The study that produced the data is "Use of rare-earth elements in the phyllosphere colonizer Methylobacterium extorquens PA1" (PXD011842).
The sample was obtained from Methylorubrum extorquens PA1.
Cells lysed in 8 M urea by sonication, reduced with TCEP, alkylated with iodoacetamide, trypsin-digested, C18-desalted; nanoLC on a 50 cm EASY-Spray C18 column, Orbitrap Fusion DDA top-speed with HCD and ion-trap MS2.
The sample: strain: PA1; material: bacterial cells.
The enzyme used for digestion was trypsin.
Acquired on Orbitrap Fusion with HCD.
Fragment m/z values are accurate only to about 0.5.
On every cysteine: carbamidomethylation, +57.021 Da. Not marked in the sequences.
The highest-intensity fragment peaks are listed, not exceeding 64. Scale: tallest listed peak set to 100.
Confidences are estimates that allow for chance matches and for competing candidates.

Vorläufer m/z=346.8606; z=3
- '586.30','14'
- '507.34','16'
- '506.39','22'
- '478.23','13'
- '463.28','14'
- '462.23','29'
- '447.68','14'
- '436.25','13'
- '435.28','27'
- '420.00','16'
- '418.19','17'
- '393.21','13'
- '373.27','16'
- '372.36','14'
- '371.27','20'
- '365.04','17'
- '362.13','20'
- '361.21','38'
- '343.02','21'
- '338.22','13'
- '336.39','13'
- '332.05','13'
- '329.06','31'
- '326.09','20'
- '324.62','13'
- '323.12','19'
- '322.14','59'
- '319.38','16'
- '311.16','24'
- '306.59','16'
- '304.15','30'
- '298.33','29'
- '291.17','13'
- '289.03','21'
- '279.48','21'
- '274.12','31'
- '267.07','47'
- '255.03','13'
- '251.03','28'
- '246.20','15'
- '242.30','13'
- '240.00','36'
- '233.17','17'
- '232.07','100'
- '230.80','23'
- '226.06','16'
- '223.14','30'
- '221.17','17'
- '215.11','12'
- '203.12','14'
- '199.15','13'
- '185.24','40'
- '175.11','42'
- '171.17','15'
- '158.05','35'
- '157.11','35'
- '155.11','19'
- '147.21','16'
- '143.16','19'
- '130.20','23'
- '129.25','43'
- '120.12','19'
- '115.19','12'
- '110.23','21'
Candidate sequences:
1. ALHIAATEGR	almost certain, 99%
Modifications: none
Chemical formula: C44H75N15O14
Backbone bonds with an ion: 8 of 9
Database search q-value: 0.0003
Measured neutral mass: 1037.560 Da
Order not shown by the fragments: A1-L2
Annotated peaks:
- '586.30','14' "?"
- '507.34','16' "?"
- '506.39','22' "b5"
- '478.23','13' "?"
- '463.28','14' "?"
- '462.23','29' "y4"
- '447.68','14' "?"
- '436.25','13' "?"
- '435.28','27' "b4"
- '420.00','16' "?"
- '418.19','17' "?"
- '393.21','13' "?"
- '373.27','16' "?"
- '372.36','14' "?"
- '371.27','20' "?"
- '365.04','17' "?"
- '362.13','20' "?"
- '361.21','38' "y3"
- '343.02','21' "?"
- '338.22','13' "?"
- '336.39','13' "?"
- '332.05','13' "?"
- '329.06','31' "?"
- '326.09','20' "?"
- '324.62','13' "?"
- '323.12','19' "?"
- '322.14','59' "b3"
- '319.38','16' "?"
- '311.16','24' "?"
- '306.59','16' "?"
- '304.15','30' "b3-H2O"
- '298.33','29' "?"
- '291.17','13' "?"
- '289.03','21' "?"
- '279.48','21' "?"
- '274.12','31' "?"
- '267.07','47' "y5++"
- '255.03','13' "?"
- '251.03','28' "?"
- '246.20','15' "?"
- '242.30','13' "?"
- '240.00','36' "?"
- '233.17','17' "?"
- '232.07','100' "y2"
- '230.80','23' "?"
- '226.06','16' "?"
- '223.14','30' "?"
- '221.17','17' "?"
- '215.11','12' "y2-NH3"
- '203.12','14' "?"
- '199.15','13' "?"
- '185.24','40' "b2"
- '175.11','42' "y1"
- '171.17','15' "?"
- '158.05','35' "?"
- '157.11','35' "a2 or y1-H2O"
- '155.11','19' "?"
- '147.21','16' "?"
- '143.16','19' "?"
- '130.20','23' "?"
- '129.25','43' "?"
- '120.12','19' "?"
- '115.19','12' "?"
- '110.23','21' "?"